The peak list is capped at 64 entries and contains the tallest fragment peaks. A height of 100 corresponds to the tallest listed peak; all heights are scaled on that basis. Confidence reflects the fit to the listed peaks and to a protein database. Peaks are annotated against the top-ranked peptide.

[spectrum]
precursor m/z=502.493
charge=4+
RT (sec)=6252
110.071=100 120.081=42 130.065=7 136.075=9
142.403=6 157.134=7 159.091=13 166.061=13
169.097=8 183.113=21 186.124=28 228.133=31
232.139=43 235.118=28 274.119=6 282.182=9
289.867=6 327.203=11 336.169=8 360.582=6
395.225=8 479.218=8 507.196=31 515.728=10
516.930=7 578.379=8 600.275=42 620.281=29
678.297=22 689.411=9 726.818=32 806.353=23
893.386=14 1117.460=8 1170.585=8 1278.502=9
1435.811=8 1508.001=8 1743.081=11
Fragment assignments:
232.14 y(2) +GR
507.20 y(4) +C[Carbamidomethyl]D
620.28 y(5) +L
806.35 y(6) +W
893.39 y(7) +S
515.73 y(8)^2+ +H
678.30 y(11)^2+ +HTS
726.82 y(12)^2+ +P
228.13 b(2) +LN
327.20 b(3) +V
235.12 internal-PH
274.12 internal-SW
110.07 imm(H)
159.09 imm(W)
Possible sequences: {"LNVLDPHTSHSWLC[Carbamidomethyl]DGR": "99%"}
Mods: carbamidomethylation on C14
Molecular formula: C86H131N27O27S
Monoisotopic mass: 2005.9428 Da
Matched intensity: 56%
Bond coverage: 10 of 16
Protein: Lysine-specific demethylase 3B (KDM3B, Q7LBC6)
Neutral mass: 2005.943 Da

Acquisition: Species sampled: Homo sapiens. Sample details: material: cultured cells; method: SILAC triplex (light, medium, heavy), Q Exactive HCD DDA; mixed cell types: embryonic stem cells, embryonic stem cell-derived MSC, bone marrow-derived MSC; extract: chromatin-bound protein fraction; fraction: 7. The fragments were produced by HCD.